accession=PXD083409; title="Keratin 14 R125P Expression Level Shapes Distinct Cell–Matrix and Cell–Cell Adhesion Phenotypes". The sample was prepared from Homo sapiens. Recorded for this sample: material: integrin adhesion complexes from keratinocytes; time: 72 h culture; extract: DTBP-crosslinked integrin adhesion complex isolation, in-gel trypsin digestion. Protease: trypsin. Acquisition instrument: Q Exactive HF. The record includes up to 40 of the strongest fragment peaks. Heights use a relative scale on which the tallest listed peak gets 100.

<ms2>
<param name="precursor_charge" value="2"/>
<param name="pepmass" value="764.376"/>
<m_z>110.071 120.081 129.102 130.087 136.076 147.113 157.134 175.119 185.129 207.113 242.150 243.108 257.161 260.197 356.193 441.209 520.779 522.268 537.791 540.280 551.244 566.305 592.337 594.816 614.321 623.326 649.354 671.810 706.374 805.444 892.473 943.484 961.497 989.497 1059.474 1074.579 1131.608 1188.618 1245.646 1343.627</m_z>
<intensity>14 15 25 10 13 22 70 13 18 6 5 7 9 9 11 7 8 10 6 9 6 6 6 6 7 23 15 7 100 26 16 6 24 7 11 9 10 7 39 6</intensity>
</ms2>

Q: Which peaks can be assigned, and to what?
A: 147.113 = y1 | 260.197 = y2 | 592.337 = y6 | 649.354 = y7 | 706.374 = y8 | 805.444 = y9 | 892.473 = y10 | 1059.474 = y11 | 1343.627 = y15 | 185.129 = b2 | 242.150 = b3 | 356.193 = b5 | 129.102 = y1-18 | 130.087 = y1-17 | 961.497 = y11-98 | 1074.579 = y12-98 | 537.791 = y12-98^2 | 1131.608 = y13-98 | 566.305 = y13-98^2 | 1188.618 = y14-98 | 594.816 = y14-98^2 | 1245.646 = y15-98 | 623.326 = y15-98^2 | 157.134 = a2

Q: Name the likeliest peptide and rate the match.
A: AIGGGLS[+79.9663]SVGGGSSTIK (0.98)